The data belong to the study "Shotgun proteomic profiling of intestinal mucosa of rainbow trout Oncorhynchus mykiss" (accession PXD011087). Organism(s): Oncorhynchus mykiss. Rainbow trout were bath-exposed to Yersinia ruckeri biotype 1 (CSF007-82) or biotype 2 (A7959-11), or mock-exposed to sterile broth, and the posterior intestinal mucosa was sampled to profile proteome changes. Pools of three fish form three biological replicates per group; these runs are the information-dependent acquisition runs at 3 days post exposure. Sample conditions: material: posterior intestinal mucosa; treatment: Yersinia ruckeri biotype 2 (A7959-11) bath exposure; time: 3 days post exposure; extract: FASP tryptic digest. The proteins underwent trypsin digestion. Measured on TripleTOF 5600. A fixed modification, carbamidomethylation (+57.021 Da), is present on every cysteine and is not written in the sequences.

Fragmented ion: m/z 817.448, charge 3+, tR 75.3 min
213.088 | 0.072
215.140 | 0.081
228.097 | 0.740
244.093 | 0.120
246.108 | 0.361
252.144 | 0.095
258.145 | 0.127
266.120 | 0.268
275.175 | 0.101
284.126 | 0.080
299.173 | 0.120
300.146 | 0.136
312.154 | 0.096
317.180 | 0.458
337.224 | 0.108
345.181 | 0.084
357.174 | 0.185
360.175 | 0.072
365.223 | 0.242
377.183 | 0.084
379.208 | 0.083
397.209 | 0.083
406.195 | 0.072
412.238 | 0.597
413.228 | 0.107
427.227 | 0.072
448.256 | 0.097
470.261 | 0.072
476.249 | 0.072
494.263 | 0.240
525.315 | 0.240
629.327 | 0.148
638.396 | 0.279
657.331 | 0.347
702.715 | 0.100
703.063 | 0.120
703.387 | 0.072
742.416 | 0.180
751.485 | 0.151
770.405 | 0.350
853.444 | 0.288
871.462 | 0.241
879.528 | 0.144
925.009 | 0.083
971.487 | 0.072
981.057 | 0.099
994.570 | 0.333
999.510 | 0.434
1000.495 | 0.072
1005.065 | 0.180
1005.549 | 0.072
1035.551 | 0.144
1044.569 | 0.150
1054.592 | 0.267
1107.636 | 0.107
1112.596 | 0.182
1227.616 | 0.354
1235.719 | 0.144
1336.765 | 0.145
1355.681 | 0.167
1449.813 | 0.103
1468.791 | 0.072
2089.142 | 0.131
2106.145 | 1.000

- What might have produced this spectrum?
  STGVPPGLEYLTQIDQILIHQK - 99%

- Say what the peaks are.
  2106.15: y18, 228.10: b3-H2O, 412.24: y3, 317.18: a4, 246.11: b3, 994.57: y8, 638.40: y5, 871.46: y14++, 494.26: int PPGLE, 525.32: y4, 1005.07: y17++, 751.49: y6, 1044.57: y18-H2O++, 1336.77: y11, 879.53: y7, 1235.72: y10, 2089.14: y18-NH3, 258.15: y2-NH3, 244.09: int DQ, 1107.64: y9, 275.18: y2, 345.18: b4, 379.21: int IHQ, 397.21: int PGLE, 215.14: int LT, 406.20: int LEY, 470.26: int IDQI